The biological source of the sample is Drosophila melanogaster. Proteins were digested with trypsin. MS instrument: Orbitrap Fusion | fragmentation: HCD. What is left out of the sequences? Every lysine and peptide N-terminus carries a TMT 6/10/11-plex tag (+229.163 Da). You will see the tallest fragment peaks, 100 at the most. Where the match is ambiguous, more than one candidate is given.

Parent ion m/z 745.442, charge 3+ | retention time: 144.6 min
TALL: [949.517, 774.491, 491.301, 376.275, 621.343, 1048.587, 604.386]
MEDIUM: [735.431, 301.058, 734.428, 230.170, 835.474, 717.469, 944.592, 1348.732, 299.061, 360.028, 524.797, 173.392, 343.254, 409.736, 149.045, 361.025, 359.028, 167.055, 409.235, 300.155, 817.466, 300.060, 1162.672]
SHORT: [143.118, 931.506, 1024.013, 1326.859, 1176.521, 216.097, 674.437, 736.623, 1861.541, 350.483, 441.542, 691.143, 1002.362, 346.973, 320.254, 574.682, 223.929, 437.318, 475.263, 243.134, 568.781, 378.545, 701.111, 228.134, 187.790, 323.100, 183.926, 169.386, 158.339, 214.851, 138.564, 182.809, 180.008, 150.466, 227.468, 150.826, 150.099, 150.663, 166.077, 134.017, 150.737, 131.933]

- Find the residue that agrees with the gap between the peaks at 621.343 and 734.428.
  A residue mass of 113.084, that of leucine or isoleucine (L/I), matches the observed gap of 113.085.

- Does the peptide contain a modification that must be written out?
  No, none.

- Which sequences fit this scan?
  IYDITNVLEGIGLIDK
Assignment confidence: 99%
Other contenders: n/a

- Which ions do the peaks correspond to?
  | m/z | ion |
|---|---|
| 949.52 | b6 |
| 774.49 | y5 |
| 491.30 | y2 |
| 376.28 | y1 |
| 621.34 | b3 |
| 1048.59 | b7 |
| 604.39 | y3 |
| 734.43 | b4 |
| 230.17 | whole tag |
| 835.47 | b5 |
| 717.47 | y4 |
| 944.59 | y7 |
| 343.25 | b1 |
| 300.16 | internal-LEG |
| 817.47 | b5-18 |
| 931.51 | b6-18 |
| 216.10 | internal-TN |
| 243.13 | internal-LE |
| 228.13 | internal-GIG |

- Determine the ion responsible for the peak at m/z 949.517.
  The peak at m/z 949.517 comes from b6, that is, the first 6 residues (IYDITN), charge 1+.